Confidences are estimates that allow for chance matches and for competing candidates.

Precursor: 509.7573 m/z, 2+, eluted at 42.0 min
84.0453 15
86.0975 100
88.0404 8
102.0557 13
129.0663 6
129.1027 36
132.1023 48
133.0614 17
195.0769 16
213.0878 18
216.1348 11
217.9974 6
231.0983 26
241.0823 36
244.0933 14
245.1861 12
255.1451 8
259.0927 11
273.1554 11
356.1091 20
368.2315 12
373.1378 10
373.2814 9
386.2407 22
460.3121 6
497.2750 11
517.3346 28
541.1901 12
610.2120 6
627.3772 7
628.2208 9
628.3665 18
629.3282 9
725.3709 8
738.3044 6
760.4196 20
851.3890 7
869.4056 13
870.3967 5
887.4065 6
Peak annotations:
| m/z | ion |
|---|---|
| 132.1023 | y1 |
| 245.1861 | y2 |
| 373.2814 | y3 |
| 460.3121 | y4 |
| 517.3346 | y5 |
| 760.4196 | y7 |
| 259.0927 | b2 |
| 887.4065 | b8 |
| 627.3772 | y6-18 |
| 628.3665 | y6-17 |
| 241.0823 | b2-18 |
| 356.1091 | b3-18 |
| 541.1901 | b5-18 |
| 628.2208 | b6-18 |
| 869.4056 | b8-18 |
| 102.0557 | a1 |
| 231.0983 | a2 |
| 216.1348 | int SK |
| 244.0933 | int DQ |
| 255.1451 | int GSK-18 |
| 273.1554 | int GSK |
| 373.1378 | int EDQ |
| 386.2407 | int GSKL |
| 84.0453 | Imm-E-18 |
| 86.0975 | Imm-L/I |
| 88.0404 | Imm-D |
Proposed peptide: EEDQGSKLI - 0.99
PTMs: none
Theoretical neutral mass: 1017.4979 Da
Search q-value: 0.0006
Observed mass: 1017.500 Da
Order not fixed by the main ion series: D3-Q4

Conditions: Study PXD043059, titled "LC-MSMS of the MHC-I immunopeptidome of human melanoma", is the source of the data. The sample derives from Homo sapiens. No protease was added before measurement. The experiment used orbitrap as its mass spectrometer.